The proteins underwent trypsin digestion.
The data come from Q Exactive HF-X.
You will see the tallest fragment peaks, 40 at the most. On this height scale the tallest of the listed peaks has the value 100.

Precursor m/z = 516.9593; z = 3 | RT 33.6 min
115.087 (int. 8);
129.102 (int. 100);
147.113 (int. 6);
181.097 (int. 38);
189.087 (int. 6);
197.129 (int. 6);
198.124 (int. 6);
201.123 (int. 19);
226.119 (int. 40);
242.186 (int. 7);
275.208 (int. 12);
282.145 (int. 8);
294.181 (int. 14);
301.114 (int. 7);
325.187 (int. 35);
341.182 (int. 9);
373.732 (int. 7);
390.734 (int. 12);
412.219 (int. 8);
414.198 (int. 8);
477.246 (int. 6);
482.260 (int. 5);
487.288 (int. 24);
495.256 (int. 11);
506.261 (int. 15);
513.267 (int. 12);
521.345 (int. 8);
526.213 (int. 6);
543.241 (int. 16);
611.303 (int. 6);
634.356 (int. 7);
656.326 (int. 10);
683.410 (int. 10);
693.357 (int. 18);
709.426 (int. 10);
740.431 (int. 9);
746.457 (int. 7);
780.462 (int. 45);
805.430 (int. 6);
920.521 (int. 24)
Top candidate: IEDANLIPPVPDKK
Confidence: near certain, 99%
Modified residues: none | Formula: C70H117N17O22 | Precursor error: +0.1 ppm | Intensity explained: 49% | Bond coverage: 7 of 13 | Order not fixed by the main ion series: I1-N5, P9-V10, P11-D12
Explained peaks: y1-H2O 129.10, y1 147.11, y2 275.21, internal PPV 294.18, internal DAN 301.11, internal PDK 341.18, y7^2 390.73, internal DANL 414.20, y4 487.29, internal PPVPD 506.26, b5-NH3 526.21, b5 543.24, internal PPVPDK 634.36, b6 656.33, y6 683.41, y7 780.46